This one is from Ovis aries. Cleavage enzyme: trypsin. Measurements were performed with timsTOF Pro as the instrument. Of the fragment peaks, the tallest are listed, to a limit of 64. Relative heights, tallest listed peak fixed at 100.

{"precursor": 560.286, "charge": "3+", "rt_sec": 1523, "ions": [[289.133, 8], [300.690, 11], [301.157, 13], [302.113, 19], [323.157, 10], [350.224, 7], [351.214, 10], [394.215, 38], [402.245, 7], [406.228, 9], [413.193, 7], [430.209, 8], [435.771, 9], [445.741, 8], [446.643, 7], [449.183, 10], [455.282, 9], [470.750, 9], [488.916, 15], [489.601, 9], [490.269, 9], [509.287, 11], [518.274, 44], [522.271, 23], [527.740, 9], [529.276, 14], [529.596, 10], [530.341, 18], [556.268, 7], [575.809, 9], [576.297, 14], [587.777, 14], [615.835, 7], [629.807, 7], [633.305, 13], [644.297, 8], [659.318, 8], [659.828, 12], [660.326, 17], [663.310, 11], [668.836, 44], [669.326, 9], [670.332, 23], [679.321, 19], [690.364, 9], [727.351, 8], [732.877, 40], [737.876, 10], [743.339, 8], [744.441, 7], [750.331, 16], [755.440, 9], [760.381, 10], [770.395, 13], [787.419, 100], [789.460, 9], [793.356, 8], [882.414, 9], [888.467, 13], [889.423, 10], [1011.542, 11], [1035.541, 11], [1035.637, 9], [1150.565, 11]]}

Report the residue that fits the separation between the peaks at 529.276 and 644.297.
Delta = 115.021; match: aspartate (D) (residue mass 115.027).

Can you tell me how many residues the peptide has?
Peptide length = 13 residues.

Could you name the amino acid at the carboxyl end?
Arginine, i.e. R.

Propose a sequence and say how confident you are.
DVKWDFTPC[+57.0215]KNLR
How sure: 0.99

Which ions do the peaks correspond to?
289.133  C[+57.0215]K internal
302.113  WD internal
394.215  y6(2+)
402.245  y3
430.209  KWD internal
449.183  WDF internal
488.916  y11(3+)
518.274  y8(2+)
529.276  b4
530.341  y4
644.297  b5
659.828  y10-H2O(2+)
660.326  y10-H2O(2+) isotope
668.836  y10(2+)
690.364  y5
732.877  y11(2+)
770.395  y6-NH3
787.419  y6
888.467  y7
1035.541  y8
1150.565  y9